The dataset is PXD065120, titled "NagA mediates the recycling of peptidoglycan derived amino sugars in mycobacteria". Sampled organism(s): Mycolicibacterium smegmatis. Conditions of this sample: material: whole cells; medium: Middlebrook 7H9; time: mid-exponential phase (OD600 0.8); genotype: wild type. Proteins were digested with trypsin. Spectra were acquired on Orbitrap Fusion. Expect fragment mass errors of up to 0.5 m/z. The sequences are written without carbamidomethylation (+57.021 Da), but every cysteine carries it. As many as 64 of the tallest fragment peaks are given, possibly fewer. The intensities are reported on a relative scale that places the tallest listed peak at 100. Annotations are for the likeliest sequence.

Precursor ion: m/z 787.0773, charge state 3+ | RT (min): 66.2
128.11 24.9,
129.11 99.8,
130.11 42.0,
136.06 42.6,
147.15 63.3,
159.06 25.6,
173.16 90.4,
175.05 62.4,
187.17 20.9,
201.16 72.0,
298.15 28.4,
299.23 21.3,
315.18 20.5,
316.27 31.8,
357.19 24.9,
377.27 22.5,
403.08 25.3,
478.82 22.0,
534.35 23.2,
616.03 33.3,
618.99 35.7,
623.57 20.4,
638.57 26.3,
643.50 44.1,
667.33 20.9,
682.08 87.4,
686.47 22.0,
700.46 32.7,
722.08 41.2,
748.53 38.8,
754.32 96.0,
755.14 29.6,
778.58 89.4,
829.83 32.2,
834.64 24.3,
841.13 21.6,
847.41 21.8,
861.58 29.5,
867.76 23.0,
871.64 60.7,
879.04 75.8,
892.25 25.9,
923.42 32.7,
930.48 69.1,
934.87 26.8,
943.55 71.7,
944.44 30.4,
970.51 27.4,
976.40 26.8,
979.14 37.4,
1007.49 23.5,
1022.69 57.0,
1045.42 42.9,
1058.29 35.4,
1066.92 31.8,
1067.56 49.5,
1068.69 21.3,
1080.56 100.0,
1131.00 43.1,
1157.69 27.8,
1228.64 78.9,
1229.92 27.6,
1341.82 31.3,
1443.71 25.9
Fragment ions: y1 at 147.15, y3 at 377.27, y10 at 1157.69, y11 at 1228.64, y12 at 1341.82, y13^2 at 722.08, y16^2 at 879.04, y17^2 at 943.55, y18^2 at 979.14, y19^2 at 1022.69, y19^3 at 682.08, y21^2 at 1131.00, y21^3 at 754.32, b2 at 201.16, b3 at 316.27, b4 at 403.08, y1-H2O at 129.11, b3-H2O at 298.15, b14-NH3 at 1443.71, b15-H2O^2 at 778.58, a2 at 173.16, y18-NH3^2 or y18-H2O^2 at 970.51
ID: VTDSAEDAKTIAEEIGRPVMVK
Match confidence: 99%
Chemical formula: C100H171N27O36S; Calculated monoisotopic mass: 2358.2101 Da; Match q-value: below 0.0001; Source protein: Succinate--CoA ligase [ADP-forming] subunit beta (sucC, A0R3M4); Taxon: Mycolicibacterium smegmatis